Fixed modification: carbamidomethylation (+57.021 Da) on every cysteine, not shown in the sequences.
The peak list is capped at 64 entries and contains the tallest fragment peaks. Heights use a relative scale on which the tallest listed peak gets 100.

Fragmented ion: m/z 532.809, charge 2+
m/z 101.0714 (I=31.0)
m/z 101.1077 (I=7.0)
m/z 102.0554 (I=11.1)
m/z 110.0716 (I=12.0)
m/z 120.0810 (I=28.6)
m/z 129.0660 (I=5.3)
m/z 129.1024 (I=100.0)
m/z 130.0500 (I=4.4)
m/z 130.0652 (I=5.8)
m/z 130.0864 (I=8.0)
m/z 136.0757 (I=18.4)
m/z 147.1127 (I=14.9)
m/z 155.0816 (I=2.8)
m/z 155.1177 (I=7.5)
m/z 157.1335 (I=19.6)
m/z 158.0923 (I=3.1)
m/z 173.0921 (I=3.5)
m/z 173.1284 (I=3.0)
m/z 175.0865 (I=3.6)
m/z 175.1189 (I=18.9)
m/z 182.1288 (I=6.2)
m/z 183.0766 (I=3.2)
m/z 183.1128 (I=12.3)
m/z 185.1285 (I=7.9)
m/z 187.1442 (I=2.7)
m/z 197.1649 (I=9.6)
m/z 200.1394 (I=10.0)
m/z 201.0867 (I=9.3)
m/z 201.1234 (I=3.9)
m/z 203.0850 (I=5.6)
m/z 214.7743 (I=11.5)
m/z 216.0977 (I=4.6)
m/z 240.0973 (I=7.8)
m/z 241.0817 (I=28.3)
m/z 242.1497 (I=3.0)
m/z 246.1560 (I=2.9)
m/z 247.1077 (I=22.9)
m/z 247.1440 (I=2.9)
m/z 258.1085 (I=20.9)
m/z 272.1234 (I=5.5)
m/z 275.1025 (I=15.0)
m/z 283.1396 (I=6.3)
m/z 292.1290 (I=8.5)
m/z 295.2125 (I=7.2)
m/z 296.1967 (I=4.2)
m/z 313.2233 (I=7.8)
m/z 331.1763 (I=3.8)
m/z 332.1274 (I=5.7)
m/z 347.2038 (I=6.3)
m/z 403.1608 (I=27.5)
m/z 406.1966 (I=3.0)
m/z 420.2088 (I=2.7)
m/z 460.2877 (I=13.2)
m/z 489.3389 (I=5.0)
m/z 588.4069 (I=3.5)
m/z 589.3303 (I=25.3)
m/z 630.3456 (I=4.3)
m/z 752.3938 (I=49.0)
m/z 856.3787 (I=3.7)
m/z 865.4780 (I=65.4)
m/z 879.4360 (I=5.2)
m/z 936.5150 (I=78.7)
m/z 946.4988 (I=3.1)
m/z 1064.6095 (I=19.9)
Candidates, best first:
#1 KALYEIATR	99%
Modified residues: none; Monoisotopic mass: 1063.6026 Da; Cleavages seen: 7 of 8; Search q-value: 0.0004; Measured neutral mass: 1063.603 Da; Residues whose order the peaks leave open: A7-T8
Fragment ions:
175.1189,y1
347.2038,y3
460.2877,y4
589.3303,y5
752.3938,y6
865.4780,y7
936.5150,y8
200.1394,b2
313.2233,b3
158.0923,y1-NH3
182.1288,b2-H2O
183.1128,b2-NH3
295.2125,b3-H2O
296.1967,b3-NH3
101.1077,a1
1064.6095,prec
406.1966,internal LYE
102.0554,imm(E)
136.0757,imm(Y)

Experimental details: Sampled organism(s): Nicotiana benthamiana. Sample conditions: material: leaf; extract: streptavidin-enriched biotinylated proteins; treatment: biotin labelling; method: Q Exactive HF, top7; pooled peak list. Digestion: trypsin. Fragment m/z values are singly charged equivalents where a charge could be assigned, and as recorded otherwise.